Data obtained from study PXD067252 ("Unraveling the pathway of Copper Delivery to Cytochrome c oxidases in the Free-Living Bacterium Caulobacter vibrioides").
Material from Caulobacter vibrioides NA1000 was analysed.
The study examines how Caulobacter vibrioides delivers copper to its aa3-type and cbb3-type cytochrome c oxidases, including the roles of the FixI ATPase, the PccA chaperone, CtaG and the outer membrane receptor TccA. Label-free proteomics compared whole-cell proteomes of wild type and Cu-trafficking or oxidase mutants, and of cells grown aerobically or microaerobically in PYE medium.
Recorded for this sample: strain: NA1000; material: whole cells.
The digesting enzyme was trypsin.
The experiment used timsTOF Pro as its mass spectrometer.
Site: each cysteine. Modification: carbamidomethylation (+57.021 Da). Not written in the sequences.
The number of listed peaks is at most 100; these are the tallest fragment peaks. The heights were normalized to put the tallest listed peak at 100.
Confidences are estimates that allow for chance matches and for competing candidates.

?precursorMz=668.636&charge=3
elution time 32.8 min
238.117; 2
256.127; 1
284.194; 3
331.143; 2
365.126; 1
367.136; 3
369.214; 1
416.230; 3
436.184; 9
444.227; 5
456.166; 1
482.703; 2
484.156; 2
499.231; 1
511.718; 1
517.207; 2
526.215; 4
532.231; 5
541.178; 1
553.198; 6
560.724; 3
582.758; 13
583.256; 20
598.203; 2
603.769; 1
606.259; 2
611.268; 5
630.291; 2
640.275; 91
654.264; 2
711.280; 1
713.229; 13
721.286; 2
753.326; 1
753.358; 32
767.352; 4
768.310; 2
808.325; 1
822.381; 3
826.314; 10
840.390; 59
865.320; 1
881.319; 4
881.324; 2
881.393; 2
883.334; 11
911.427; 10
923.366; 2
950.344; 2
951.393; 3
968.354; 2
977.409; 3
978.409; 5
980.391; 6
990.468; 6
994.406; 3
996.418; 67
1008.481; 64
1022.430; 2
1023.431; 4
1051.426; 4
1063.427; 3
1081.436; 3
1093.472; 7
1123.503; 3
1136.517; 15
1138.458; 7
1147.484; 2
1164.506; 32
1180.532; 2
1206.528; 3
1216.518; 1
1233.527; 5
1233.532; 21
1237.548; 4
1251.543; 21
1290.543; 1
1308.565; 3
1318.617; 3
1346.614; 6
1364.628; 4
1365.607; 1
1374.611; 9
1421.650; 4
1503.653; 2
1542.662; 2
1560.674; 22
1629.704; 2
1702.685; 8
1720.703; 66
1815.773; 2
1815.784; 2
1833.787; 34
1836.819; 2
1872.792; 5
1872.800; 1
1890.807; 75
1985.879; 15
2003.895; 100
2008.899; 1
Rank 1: LGICGEHGGDPASIGFCEK
Probability: 99%
Elemental formula: C84H130N24O29S2; Explained intensity: 82%; Neutral mass: 2002.886 Da; Residues the ladder does not order: C17-K19
Peaks accounted for: precursor 2003.895; y5 640.275; y18 1890.807; b10 996.418; y16 1720.703; y9 1008.481; y7 840.390; y17 1833.787; b12 1164.506; y6 753.358; y15 1560.674; b13-18 1233.532; b13 1251.543; y4 583.256; a12 1136.517; b12^2+ 582.758; y8 911.427; y13 1374.611; y3 436.184; y16-18 1702.685; b11 1093.472; y9-18 990.468; b14-18 1346.614; b10-18 978.409; b4 444.227; b7 767.352; b15 1421.650; y12 1237.548; b14 1364.628; HGGD internal 367.136; a4 416.230; y10 1123.503; y7-18 822.381; b3 284.194; b9 881.393; y14 1503.653; y17-18 1815.784; PAS-18 internal 238.117; y15-18 1542.662; y11 1180.532; b6 630.291; GIC internal 331.143; PAS internal 256.127; GFC internal 365.126; PASI internal 369.214; y18-18 1872.800